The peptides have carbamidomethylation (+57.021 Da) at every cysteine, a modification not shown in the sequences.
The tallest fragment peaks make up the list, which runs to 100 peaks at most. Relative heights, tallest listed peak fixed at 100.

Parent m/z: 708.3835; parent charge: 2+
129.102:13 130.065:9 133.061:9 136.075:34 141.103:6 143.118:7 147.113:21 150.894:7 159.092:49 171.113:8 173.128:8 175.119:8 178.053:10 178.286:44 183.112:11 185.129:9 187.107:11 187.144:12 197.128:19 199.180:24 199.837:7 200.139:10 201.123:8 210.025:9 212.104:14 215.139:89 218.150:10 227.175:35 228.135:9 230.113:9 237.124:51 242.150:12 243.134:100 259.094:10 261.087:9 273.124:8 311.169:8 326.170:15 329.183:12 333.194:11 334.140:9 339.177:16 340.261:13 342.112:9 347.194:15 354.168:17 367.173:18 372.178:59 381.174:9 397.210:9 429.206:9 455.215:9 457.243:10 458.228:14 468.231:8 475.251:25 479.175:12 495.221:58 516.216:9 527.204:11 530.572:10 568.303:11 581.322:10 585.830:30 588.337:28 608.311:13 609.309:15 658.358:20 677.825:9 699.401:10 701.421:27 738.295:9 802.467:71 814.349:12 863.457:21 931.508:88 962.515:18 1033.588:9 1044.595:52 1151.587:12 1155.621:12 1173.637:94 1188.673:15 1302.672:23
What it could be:
1. IEELETLLQEAK (almost certain)
Mods: none | Molecular formula: C62H106N14O23 | Source protein: Kinesin-like protein KIF20A (Kif20a, P97329) | Taxon: Mus musculus
Explained peaks: 129.102 [y1-H2O] | 147.113 [y1] | 199.180 [internal-LL-CO] | 200.139 [y2-H2O] | 201.123 [y2-NH3] | 215.139 [a2] | 218.150 [y2] | 227.175 [internal-LL] | 242.150 [internal-LQ] | 243.134 [b2] | 259.094 [internal-EE] | 329.183 [y3-H2O] | 347.194 [y3] | 354.168 [b3-H2O] | 372.178 [b3] | 457.243 [y4-H2O] | 458.228 [y4-NH3] | 475.251 [y4] | 588.337 [y5] | 701.421 [y6] | 802.467 [y7] | 931.508 [y8] | 1044.595 [y9] | 1155.621 [y10-H2O] | 1173.637 [y10] | 1302.672 [y11]

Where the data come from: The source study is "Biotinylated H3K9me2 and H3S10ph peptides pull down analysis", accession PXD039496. Sample: Mus musculus. Mouse spermatogonial stem cells were differentiated in vitro for 48 h by co-culture with testicular somatic cells, and lysates were used for pull-down with biotinylated histone H3 peptides. Unmodified H3, H3K9me2 and H3S10ph peptide baits (three replicates each) were compared to identify modification-specific binding proteins. Conditions of this sample: strain: EGFP-SSC cell line; material: spermatogonial stem cell lysate; treatment: H3K9me2 peptide bait; time: 48 h differentiation co-culture; extract: biotin-streptavidin peptide pull-down, on-bead digest. Digestion: trypsin. Note that the instrument was Orbitrap Fusion Lumos. Fragment peaks have been charge-reduced to 1+ wherever their charge could be determined.